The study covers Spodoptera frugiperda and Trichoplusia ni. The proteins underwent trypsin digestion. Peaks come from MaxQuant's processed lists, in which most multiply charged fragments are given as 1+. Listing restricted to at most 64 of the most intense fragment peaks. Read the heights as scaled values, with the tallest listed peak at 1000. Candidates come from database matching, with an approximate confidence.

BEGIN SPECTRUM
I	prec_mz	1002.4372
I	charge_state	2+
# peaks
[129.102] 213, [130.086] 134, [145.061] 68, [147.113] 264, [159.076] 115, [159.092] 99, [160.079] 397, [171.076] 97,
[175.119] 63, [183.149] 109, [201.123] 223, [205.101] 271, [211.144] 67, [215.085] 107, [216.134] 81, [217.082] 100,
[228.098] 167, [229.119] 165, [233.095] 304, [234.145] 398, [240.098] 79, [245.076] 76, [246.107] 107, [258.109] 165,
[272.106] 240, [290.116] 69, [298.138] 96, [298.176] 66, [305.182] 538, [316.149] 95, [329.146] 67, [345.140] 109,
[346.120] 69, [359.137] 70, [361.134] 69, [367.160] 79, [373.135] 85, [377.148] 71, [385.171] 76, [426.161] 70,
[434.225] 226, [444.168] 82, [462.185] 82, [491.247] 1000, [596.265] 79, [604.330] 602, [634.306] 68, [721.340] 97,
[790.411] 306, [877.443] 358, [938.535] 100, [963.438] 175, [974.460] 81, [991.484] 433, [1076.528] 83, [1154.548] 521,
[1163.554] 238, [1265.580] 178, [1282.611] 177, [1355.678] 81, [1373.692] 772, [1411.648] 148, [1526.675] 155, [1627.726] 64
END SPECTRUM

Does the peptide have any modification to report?
Nope.

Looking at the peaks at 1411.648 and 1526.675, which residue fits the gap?
Taking the difference yields 115.027, in agreement with aspartate (D), residue mass 115.027.

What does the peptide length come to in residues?
Number of residues: 18.

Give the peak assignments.
y5 = 491.247; y6 = 604.330; y3 = 305.182; y10 = 1154.548; y9 = 991.484; y2 = 234.145; y8 = 877.443; y7 = 790.411; b2 = 233.095; a2 = 205.101; y1 = 147.113; b3-H2O = 272.106; y4 = 434.225; y1-H2O = 129.102; y11-NH3 = 1265.580; y11 = 1282.611; TGS-H2O internal = 228.098; EQ internal = 258.109; y13 = 1526.675; y12 = 1411.648; y1-NH3 = 130.086; TG internal = 159.076; GEAS internal = 345.140; b2-H2O = 215.085; TGS internal = 246.107; TD internal = 217.082; immonium W = 159.092; DEQ internal = 373.135; y9-NH3 = 974.460; y2-H2O = 216.134; EQ-H2O internal = 240.098; DE internal = 245.076; b4 = 377.148; b4-H2O = 359.137; b3 = 290.116; GSTD internal = 361.134; GS internal = 145.061; y14 = 1627.726

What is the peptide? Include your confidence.
MTGSTDEQYNSWLGEASK
Match confidence: confident
Also possible: none

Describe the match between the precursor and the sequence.
Referenced to the computed m/z of 1002.4362, the error is +1.0 ppm.

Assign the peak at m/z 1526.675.
The identity of the m/z 1526.675 peak is y13: the last 13 residues (DEQYNSWLGEASK), charge 1+.

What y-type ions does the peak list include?
y1, y2, y3, y4, y5, y6, y7, y8, y9, y10, y11, y12, y13 and y14.